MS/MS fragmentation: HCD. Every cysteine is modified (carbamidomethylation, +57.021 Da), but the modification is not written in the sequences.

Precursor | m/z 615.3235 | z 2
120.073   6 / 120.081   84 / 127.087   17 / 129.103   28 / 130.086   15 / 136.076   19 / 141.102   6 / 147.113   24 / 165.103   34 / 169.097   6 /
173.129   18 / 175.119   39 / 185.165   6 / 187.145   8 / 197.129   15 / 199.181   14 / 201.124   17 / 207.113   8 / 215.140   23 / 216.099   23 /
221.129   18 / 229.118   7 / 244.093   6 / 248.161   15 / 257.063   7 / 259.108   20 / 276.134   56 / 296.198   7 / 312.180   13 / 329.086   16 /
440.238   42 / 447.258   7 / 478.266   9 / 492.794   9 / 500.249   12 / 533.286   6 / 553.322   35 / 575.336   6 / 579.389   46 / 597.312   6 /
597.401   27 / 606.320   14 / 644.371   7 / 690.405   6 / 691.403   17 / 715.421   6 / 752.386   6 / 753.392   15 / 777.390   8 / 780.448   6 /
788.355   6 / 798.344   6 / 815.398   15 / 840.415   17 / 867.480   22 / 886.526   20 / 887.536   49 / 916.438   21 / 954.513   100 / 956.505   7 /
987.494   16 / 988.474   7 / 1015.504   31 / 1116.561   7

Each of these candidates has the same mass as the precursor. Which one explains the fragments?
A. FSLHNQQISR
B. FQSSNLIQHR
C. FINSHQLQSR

Answer: B

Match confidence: confident
Assigned peaks:
| m/z | ion |
|---|---|
| 120.081 | Imm-F |
| 175.119 | y(1) |
| 259.108 | b(2)-NH3 |
| 276.134 | b(2) |
| 312.180 | y(2) |
| 440.238 | y(3) |
| 553.322 | y(4) |
| 606.320 | parent-H2O++ |
| 780.448 | y(6) |
| 867.480 | y(7) |
| 954.513 | y(8) |